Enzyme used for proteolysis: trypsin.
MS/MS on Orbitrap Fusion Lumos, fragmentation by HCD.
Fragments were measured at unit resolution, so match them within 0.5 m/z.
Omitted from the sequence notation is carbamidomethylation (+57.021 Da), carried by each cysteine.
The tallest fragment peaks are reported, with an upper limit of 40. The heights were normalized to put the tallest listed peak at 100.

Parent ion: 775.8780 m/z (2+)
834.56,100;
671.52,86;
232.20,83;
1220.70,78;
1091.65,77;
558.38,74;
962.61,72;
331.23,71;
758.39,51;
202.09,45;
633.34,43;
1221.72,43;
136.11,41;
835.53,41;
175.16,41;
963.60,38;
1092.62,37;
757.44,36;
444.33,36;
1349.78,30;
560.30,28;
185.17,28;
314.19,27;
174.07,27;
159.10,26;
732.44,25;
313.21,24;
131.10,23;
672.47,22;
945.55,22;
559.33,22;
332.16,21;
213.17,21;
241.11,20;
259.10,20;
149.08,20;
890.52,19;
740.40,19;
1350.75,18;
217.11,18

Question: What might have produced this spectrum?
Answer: NSEEEQYLNLVGR, 0.99

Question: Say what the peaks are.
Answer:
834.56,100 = y7;
671.52,86 = y6;
232.20,83 = y2;
1220.70,78 = y10;
1091.65,77 = y9;
558.38,74 = y5;
962.61,72 = y8;
331.23,71 = y3 or b3;
758.39,51 = none;
202.09,45 = b2;
633.34,43 = none;
1221.72,43 = y10 isotope;
136.11,41 = imm(Y);
835.53,41 = y7 isotope;
175.16,41 = y1;
963.60,38 = y8 isotope;
1092.62,37 = y9 isotope;
757.44,36 = none;
444.33,36 = y4;
1349.78,30 = y11;
560.30,28 = none;
185.17,28 = b2-17;
314.19,27 = b3-17;
174.07,27 = a2;
159.10,26 = none;
732.44,25 = none;
313.21,24 = b3-18;
131.10,23 = none;
672.47,22 = y6 isotope;
945.55,22 = y8-17;
559.33,22 = y5 isotope;
332.16,21 = none;
213.17,21 = none;
241.11,20 = none;
259.10,20 = none;
149.08,20 = none;
890.52,19 = none;
740.40,19 = none;
1350.75,18 = y11 isotope;
217.11,18 = none

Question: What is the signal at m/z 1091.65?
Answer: The ion observed at m/z 1091.65 is y9. It represents the last 9 residues (EQYLNLVGR), charge 1+.

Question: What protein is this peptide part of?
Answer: Bifunctional dihydrofolate reductase-thymidylate synthase (Q27783), residues 240 to 252.